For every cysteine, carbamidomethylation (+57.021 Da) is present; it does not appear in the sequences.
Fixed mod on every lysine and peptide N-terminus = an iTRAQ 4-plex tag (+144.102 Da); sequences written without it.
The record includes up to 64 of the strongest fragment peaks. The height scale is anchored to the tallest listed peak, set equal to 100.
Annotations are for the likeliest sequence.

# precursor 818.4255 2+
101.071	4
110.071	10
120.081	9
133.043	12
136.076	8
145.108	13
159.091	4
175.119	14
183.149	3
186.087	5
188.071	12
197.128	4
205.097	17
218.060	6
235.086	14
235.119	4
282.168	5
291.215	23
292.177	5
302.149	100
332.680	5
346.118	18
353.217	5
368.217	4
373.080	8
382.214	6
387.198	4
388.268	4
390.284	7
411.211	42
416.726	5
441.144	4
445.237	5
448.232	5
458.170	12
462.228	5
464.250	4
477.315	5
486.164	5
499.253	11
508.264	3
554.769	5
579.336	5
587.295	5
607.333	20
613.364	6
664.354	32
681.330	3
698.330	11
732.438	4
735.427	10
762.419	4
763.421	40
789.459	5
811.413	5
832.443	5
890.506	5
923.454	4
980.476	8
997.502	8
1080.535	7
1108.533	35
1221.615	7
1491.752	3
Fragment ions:
- y1, 175.119
- y3, 387.198
- y5, 613.364
- b5, 681.330
- Imm-Q, 101.071
- Imm-F, 120.081
- cleaved tag, 145.108
Ranking:
* STSFNVQDLLPDR [90%]
PTMs: only the fixed ones
Elemental formula: C68[13C]3H114N19[15N]O24
Calculated mass: 1634.8386 Da
Share of listed intensity explained: 8%
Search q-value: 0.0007
Neutral mass: 1634.836 Da

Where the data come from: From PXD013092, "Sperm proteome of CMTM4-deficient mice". Sample organism: Mus musculus. Sample details: material: sperm; itraq mix: Cmtm4 knockout and wild type. Proteolysis: trypsin. Acquisition instrument: Q Exactive.